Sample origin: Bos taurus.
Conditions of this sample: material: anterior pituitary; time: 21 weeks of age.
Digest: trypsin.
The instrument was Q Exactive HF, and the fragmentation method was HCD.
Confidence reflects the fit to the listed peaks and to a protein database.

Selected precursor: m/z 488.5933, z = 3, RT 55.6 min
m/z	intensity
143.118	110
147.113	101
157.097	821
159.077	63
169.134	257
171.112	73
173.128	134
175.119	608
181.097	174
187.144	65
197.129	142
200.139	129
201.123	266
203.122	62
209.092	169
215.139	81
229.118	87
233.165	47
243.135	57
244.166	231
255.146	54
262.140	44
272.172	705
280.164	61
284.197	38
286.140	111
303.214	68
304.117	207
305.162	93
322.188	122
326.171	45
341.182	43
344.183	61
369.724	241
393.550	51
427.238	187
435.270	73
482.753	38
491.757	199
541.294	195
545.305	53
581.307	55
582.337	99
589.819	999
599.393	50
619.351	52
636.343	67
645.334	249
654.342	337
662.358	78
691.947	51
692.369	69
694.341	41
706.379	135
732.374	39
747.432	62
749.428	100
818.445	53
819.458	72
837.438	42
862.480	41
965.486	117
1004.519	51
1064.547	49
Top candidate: GVEPVEDRFIFR (prob. 99%)
Theoretical neutral mass: 1462.7569 Da; Error: +0.8 ppm; Intensity explained: 59%; Bonds covered: 10 of 11; Protein's organism: Bos taurus
Fragment assignments:
589.819	y9^2+
157.097	b2
175.119	y1
654.342	y10^2+
201.123	int VE-CO
169.134	int PV-CO
645.334	b11^2+
369.724	y5^2+
491.757	y7^2+
541.294	y8^2+
427.238	y6^2+
197.129	int PV
322.188	y2
965.486	y7-NH3
286.140	b3
582.337	y4
305.162	y2-NH3
229.118	int VE
435.270	y3
581.307	y9-NH3^2+
393.550	y9^3+
1064.547	y8-NH3
326.171	int VEP
482.753	y7-H2O^2+